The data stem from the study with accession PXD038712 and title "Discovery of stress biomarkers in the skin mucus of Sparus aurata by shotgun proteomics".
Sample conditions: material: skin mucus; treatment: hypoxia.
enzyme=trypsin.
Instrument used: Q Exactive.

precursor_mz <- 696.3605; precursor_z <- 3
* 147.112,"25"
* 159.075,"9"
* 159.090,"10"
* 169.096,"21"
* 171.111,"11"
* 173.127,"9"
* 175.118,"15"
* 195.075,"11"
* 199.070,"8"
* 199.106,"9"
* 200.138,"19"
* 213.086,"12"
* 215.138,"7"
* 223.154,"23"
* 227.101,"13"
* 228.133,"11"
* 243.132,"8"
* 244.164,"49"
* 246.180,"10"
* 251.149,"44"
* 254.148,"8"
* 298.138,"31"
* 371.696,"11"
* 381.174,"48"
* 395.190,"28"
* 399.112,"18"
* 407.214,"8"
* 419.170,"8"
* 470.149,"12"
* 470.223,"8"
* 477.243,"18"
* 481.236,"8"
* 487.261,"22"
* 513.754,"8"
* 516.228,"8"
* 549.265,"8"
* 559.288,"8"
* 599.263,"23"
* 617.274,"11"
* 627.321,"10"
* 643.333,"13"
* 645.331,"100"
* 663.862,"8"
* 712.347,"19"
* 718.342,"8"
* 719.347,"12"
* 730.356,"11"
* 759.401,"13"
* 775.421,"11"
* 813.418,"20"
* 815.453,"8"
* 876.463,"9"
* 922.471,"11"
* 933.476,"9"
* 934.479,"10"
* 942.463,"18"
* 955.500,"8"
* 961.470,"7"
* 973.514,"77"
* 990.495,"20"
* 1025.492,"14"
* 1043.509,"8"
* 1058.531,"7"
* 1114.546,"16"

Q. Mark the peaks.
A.
- y1, 147.112
- internal PA, 169.096
- internal PT-CO, 171.111
- internal PT, 199.106
- internal TI, 215.138
- a2, 223.154
- internal PE, 227.101
- y2, 244.164
- b2, 251.149
- internal EPA, 298.138
- b7 2+, 371.696
- internal PEPA, 395.190
- b8 2+, 407.214
- internal PAETA, 470.223
- b4, 477.243
- y9 2+, 487.261
- internal PTSTE, 516.228
- internal PTSTET, 617.274
- b6-H2O, 627.321
- b6, 645.331
- y7, 775.421
- b8, 813.418
- y8, 876.463
- b9, 942.463
- y9-H2O, 955.500
- y9, 973.514
- b10-H2O, 1025.492
- b10, 1043.509
- b11, 1114.546

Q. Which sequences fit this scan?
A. {"HLPEPAPAETAPTSTETIPK": "99%"}

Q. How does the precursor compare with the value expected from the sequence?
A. Taking 696.3600 as the calculated m/z, the error equals +0.7 ppm.